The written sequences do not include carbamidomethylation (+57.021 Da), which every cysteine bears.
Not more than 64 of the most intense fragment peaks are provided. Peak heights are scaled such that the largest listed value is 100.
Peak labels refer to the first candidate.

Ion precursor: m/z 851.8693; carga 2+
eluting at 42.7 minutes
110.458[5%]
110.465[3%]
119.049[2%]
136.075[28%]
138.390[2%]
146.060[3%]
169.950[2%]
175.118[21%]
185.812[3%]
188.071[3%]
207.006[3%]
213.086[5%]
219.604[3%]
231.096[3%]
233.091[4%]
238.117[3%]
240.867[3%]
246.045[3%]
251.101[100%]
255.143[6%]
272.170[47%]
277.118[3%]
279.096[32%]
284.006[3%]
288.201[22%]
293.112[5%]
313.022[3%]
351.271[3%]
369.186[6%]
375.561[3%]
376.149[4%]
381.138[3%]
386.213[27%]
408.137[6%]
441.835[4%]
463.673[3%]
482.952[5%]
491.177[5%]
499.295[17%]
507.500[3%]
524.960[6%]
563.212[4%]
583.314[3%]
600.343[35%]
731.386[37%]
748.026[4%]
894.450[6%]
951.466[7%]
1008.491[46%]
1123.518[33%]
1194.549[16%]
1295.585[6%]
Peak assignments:
136.075: imm Y
175.118: y1
213.086: ET-18 internal
231.096: ET internal
251.101: a2
255.143: y2-17
272.170: y2
279.096: b2
293.112: YE internal
369.186: y3-17
386.213: y3
408.137: b3
491.177: b4-18
499.295: y4
583.314: y5-17
600.343: y5
731.386: y6
894.450: y7
951.466: y8
1008.491: y9
1123.518: y10
1194.549: y11
Sequences that fit:
1. DYETADGGYMTLNPR | 99%
Molecular formula: C72H107N19O27S
Calculated mass: 1701.7305 Da
Bonds covered: 13 of 14
Measured neutral mass: 1701.724 Da

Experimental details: Organism(s): Homo sapiens. Fragmentation = HCD.